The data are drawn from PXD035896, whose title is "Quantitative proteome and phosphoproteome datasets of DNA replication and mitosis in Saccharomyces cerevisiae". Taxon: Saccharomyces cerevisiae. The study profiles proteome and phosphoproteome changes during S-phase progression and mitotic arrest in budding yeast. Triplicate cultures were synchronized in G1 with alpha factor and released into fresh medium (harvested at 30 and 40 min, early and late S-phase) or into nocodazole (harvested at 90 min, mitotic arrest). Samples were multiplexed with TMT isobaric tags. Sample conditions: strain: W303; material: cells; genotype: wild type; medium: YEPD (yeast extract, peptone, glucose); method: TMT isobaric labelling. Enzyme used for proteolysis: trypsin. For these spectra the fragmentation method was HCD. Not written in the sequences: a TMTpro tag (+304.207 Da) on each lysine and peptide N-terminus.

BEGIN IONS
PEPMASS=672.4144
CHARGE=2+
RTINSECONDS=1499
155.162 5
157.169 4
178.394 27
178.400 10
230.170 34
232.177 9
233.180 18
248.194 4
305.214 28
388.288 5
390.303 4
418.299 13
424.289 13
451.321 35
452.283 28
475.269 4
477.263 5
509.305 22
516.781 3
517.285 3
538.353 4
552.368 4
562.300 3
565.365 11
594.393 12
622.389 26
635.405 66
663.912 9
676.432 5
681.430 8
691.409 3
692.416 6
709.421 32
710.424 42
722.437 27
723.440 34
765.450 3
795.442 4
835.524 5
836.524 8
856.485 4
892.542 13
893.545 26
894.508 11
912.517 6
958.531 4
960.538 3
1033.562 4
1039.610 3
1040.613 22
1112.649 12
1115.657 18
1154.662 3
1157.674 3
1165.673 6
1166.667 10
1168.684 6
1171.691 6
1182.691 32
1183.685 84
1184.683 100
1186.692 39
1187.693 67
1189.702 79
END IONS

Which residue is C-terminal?
The residue is lysine (K).

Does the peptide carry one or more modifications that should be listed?
No reportable modification.

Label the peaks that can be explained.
[(451.32, "y1 +K"), (538.35, "y2 +S"), (635.41, "y3 +P"), (722.44, "y4 +S"), (835.52, "y5 +L"), (892.54, "y6 +G"), (452.28, "b1 +F"), (509.31, "b2 +G"), (622.39, "b3 +L"), (709.42, "b4 +S"), (691.41, "b4-H2O"), (424.29, "a1"), (594.39, "a3"), (681.43, "a4"), (305.21, "tag ion")]

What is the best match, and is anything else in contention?
FGLSPSK - near certain

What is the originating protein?
Cell division control protein 48 (CDC48, P25694), residues 516 to 522.

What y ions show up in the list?
y1, y2, y3, y4, y5 and y6.